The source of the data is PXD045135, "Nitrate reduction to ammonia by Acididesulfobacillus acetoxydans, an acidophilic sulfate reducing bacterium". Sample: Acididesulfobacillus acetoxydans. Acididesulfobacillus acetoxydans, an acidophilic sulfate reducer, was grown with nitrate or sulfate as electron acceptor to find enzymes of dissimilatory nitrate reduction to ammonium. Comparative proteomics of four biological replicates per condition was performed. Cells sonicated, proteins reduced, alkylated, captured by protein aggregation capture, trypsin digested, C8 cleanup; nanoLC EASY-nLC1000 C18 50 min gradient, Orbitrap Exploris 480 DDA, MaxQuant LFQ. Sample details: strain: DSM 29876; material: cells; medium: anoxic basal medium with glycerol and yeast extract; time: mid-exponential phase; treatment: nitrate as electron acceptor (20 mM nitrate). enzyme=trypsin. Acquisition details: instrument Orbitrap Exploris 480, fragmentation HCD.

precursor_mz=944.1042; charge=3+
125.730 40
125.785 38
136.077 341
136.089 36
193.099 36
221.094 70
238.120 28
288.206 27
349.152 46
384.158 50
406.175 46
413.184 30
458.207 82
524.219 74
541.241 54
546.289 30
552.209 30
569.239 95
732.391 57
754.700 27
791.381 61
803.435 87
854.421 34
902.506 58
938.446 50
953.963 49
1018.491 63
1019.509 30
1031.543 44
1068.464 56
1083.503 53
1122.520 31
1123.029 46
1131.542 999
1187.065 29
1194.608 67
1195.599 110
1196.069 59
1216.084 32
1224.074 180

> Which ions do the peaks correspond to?
288.206 (y2 +LR), 546.289 (y4 +EE), 732.391 (y6 +SV), 803.435 (y7 +A), 902.506 (y8 +V), 1031.543 (y9 +E), 1194.608 (y10 +Y), 953.963 (y17^2), 1018.491 (y18^2 +E), 1131.542 (y20^2 +PE), 1224.074 (y22^2 +GQ), 221.094 (b2 +YG), 384.158 (b3 +Y), 569.239 (b5 +GQ), 1122.520 (y20-18^2), 1123.029 (y20-17^2), 1187.065 (y21-17^2), 552.209 (b5-17), 193.099 (a2), 541.241 (a5), 938.446 (precursor-17^3), 349.152 (YGQ internal), 406.175 (GYGQ internal), 136.077 (Y immonium)

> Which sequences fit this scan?
  YGYGQPEEAERSGPDYEVASVEELR	0.99